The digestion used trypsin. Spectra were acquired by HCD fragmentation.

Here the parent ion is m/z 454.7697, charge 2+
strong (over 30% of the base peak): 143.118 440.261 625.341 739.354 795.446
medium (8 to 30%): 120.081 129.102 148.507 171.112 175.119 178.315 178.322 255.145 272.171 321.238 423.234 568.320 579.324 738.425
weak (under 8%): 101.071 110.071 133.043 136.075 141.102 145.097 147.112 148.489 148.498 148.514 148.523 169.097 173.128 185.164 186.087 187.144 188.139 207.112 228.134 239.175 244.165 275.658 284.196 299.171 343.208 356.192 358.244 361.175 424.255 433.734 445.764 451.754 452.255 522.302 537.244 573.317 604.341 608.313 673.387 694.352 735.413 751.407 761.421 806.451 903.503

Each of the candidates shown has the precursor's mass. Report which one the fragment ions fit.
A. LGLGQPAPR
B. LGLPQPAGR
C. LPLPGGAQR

LGLGQPAPR, choice A. How many b and y ions match? 10 for A, 6 for B and 2 for C.

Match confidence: very high
Ions assigned: 440.261 -> y4, 625.341 -> y6, 795.446 -> y8, 143.118 -> a2, 171.112 -> b2, 423.234 -> y4-NH3, 738.425 -> y7, 175.119 -> y1, 255.145 -> y2-NH3, 568.320 -> y5, 272.171 -> y2, 356.192 -> internal GLGQ, 101.071 -> Q immonium, 608.313 -> y6-NH3, 186.087 -> internal GQ, 343.208 -> y3, 299.171 -> internal LGQ, 228.134 -> internal GLG, 169.097 -> internal PA, 284.196 -> b3, 141.102 -> internal PA-CO, 445.764 -> precursor-H2O++